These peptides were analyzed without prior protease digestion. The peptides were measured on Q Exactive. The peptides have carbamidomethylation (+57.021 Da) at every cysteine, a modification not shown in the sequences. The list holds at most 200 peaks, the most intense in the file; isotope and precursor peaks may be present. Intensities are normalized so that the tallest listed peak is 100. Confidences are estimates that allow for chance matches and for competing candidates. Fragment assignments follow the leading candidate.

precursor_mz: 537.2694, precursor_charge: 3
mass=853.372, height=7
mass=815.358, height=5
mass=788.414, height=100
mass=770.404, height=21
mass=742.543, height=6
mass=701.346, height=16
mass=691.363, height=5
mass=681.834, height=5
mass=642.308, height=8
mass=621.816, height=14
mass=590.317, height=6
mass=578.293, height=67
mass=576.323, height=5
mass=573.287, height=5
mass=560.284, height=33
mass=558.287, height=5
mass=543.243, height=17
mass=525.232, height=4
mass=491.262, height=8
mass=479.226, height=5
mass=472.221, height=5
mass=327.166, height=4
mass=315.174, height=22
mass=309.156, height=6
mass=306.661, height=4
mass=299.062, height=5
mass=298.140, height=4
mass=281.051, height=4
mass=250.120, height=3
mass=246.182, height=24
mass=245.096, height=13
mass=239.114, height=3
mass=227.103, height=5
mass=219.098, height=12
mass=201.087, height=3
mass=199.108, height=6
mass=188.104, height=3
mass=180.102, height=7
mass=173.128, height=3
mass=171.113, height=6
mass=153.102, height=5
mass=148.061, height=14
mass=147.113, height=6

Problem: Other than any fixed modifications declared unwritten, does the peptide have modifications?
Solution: Yes. Modification(s): oxidation on M7.

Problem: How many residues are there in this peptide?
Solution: A total of 14 residues.

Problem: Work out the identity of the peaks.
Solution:
| m/z | ion |
|---|---|
| 147.11 | y1 |
| 171.11 | int PT-CO |
| 199.11 | int PT |
| 245.10 | int PM(+15.99) |
| 246.18 | y2 |
| 309.16 | int PTQ-H2O |
| 327.17 | int PTQ |
| 491.26 | b4 |
| 543.24 | int PTQTD |
| 560.28 | b5-H2O |
| 573.29 | y5-NH3 |
| 578.29 | b5 |
| 590.32 | y5 |
| 642.31 | int PTQTDV |
| 691.36 | y6 |
| 770.40 | y7-H2O |
| 788.41 | y7 |

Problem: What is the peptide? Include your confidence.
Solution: KQYASPM(+15.99)PTQTDVK, 99%

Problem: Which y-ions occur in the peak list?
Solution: y1, y2, y5, y6 and y7.

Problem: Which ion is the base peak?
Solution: At m/z 788.414 the ion is y7, which denotes the last 7 residues (PTQTDVK), charge 1+.